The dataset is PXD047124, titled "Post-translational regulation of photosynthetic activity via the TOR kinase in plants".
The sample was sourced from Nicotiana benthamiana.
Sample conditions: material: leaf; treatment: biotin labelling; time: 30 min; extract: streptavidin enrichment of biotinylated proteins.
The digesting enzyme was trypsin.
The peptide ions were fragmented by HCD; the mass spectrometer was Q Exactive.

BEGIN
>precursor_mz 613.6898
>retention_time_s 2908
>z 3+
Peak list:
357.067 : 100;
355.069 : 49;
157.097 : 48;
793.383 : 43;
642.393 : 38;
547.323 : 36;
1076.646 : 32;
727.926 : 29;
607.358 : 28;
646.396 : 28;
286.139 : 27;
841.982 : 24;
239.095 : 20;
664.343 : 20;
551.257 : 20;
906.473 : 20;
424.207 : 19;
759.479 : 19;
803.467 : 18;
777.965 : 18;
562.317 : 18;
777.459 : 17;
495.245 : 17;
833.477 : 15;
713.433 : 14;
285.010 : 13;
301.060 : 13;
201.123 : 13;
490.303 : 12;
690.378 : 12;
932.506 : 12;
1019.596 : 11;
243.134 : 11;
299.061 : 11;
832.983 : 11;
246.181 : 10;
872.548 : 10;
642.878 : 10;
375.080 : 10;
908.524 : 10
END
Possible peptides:
  GVEVGLAHGFLLVGPFVK, 50%
  GVEVGLAHGFLIVGPFVK, 50%
Leucine and isoleucine cannot be told apart here.
Interpreted peaks (best match): {"y2": 246.181, "y4": 490.303, "y5": 547.323, "y6": 646.396, "y7": 759.479, "y8": 872.548, "y10": 1076.646, "y11++": 607.358, "y12++": 642.878, "y14++": 727.926, "y15++": 777.459, "y16++": 841.982, "b2": 157.097, "b3": 286.139, "y16-H2O++": 832.983, "y16-NH3++": 833.477, "y15++ 13C": 777.965}